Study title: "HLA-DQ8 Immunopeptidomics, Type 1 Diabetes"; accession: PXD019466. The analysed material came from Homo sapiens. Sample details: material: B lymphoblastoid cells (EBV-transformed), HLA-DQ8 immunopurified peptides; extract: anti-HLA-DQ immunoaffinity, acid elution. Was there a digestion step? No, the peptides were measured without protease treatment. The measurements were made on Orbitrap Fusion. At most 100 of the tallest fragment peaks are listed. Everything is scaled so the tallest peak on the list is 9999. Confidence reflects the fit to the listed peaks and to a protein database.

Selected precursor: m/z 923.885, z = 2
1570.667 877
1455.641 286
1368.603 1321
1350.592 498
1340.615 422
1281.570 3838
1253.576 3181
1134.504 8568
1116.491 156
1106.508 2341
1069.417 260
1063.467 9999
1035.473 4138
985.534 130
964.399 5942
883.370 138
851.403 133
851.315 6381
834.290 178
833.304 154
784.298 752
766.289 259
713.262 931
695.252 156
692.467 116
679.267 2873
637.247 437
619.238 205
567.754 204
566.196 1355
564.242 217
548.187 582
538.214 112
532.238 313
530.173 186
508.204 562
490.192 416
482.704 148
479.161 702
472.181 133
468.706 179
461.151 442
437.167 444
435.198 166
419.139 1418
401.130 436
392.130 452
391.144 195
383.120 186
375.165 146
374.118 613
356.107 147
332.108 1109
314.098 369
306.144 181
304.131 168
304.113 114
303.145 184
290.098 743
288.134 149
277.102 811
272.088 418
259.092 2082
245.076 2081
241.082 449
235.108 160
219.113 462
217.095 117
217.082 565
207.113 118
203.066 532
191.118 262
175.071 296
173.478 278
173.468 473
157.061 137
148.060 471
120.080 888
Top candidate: YRDEDGDLVAFSSDEE
Certainty: confident
Formula: C77H111N19O34
Matched intensity: 93%
Bonds covered: 12 of 15
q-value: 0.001
From protein: Sequestosome-1 (SQSTM1, Q13501)
Location: 67-82
Stretches of unproven order: Y1-D3, G6-D7
Assignments: 120.080 -> imm F | 148.060 -> y1 | 157.061 -> internal SS-H2O | 175.071 -> internal SS | 191.118 -> internal AF-CO | 203.066 -> internal SD | 207.113 -> internal FS-CO | 217.082 -> internal DE-CO | 217.095 -> internal FS-H2O | 219.113 -> internal AF | 235.108 -> internal FS | 245.076 -> internal DE | 259.092 -> y2-H2O | 272.088 -> internal SSD-H2O | 277.102 -> y2 | 288.134 -> internal AFS-H2O | 290.098 -> internal SSD | 303.145 -> b2-NH3 | 306.144 -> internal AFS | 314.098 -> internal SDE-H2O | 332.108 -> internal SDE | 374.118 -> y3-H2O | 392.130 -> y3 | 419.139 -> internal SSDE | 435.198 -> b3 | 437.167 -> internal FSSD | 461.151 -> y4-H2O | 479.161 -> y4 | 482.704 -> b8²⁺ | 532.238 -> b9²⁺ | 548.187 -> y5-H2O | 564.242 -> b4 | 566.196 -> y5 | 567.754 -> b10²⁺ | 679.267 -> b5 | 695.252 -> y6-H2O | 713.262 -> y6 | 766.289 -> y7-H2O | 784.298 -> y7 | 833.304 -> b7-H2O | 834.290 -> b7-NH3 | 851.315 -> b7 | 883.370 -> y8 | 964.399 -> b8 | 1035.473 -> a9 | 1063.467 -> b9 | 1106.508 -> a10 | 1116.491 -> b10-H2O | 1134.504 -> b10 | 1253.576 -> a11 | 1281.570 -> b11 | 1340.615 -> a12 | 1350.592 -> b12-H2O | 1368.603 -> b12 | 1455.641 -> b13 | 1570.667 -> b14